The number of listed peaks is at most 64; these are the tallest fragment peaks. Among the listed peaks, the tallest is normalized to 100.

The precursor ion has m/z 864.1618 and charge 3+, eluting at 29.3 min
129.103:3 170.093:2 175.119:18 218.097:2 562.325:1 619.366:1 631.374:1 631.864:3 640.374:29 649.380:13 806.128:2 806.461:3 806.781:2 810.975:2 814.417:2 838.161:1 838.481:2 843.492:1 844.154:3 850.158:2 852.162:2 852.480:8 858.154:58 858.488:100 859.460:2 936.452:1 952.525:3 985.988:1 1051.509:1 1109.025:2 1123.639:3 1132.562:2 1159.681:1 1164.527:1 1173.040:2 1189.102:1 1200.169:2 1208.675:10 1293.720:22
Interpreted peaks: 175.119 y1 +R; 649.380 y11²⁺; 952.525 b9; 1293.720 b12 +ILD; 1208.675 b22²⁺; 640.374 y11-H2O²⁺; 810.975 y14-H2O²⁺; 1200.169 b22-NH3²⁺; 858.154 precursor-H2O³⁺; 858.488 precursor-NH3³⁺
Proposed peptide: IIAATNRPDILDPAILRPGRFDR (0.60)
Neutral mass: 2589.464 Da

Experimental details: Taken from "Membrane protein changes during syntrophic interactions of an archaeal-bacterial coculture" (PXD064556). Species in the dataset: Nitratidesulfovibrio vulgaris str. Hildenborough and Methanococcus maripaludis S2. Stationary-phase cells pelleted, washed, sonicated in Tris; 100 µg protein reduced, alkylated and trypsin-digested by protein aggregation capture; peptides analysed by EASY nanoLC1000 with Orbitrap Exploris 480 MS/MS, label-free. Experimental condition: treatment: monoculture; material: whole cells; medium: CCMA medium, anaerobic, 37 °C; time: stationary phase. The digest was prepared with trypsin. Setup: Orbitrap Exploris 480, HCD.